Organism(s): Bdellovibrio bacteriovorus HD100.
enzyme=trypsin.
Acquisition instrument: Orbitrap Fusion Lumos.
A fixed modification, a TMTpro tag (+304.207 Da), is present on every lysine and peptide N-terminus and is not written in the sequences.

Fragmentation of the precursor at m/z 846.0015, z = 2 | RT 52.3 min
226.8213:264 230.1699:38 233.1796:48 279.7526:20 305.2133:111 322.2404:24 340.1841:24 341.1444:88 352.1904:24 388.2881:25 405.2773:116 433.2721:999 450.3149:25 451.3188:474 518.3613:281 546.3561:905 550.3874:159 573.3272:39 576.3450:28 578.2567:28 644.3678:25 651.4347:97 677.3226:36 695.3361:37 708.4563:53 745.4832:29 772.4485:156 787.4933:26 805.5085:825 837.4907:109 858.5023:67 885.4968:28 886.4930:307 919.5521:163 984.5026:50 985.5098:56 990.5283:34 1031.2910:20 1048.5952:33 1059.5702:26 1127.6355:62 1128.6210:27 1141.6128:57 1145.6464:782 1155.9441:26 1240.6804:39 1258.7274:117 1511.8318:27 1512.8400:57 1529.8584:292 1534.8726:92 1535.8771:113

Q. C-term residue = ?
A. Residue: lysine (K).

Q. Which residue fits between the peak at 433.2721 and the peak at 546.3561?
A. The difference is 113.0840, which corresponds to leucine or isoleucine (L/I), residue mass 113.0841.

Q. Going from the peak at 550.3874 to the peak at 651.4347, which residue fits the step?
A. Observed difference: 101.0473. Matching residue: threonine (T). Residue mass: 101.0477.

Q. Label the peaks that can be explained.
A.
m/z 433.2721: b(1)
m/z 546.3561: b(2)
m/z 805.5085: y(5)
m/z 1145.6464: y(8)
m/z 451.3188: y(1)
m/z 886.4930: b(5)
m/z 518.3613: a(2)
m/z 919.5521: y(6)
m/z 550.3874: y(2)
m/z 772.4485: b(4)
m/z 1258.7274: y(9)
m/z 405.2773: a(1)
m/z 305.2133: cleaved tag
m/z 837.4907: precursor-NH3++
m/z 651.4347: y(3)
m/z 341.1444: internal PEN
m/z 858.5023: a(5)
m/z 1127.6355: y(8)-H2O
m/z 1141.6128: b(8)
m/z 708.4563: y(4)
m/z 1240.6804: b(9)
m/z 573.3272: y(8)++
m/z 1048.5952: y(7)
m/z 1128.6210: y(8)-NH3
m/z 787.4933: y(5)-H2O
m/z 340.1841: internal IPE

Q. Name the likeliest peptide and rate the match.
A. {"QIPENPGTVK": "99%"}

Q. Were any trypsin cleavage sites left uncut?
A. Zero.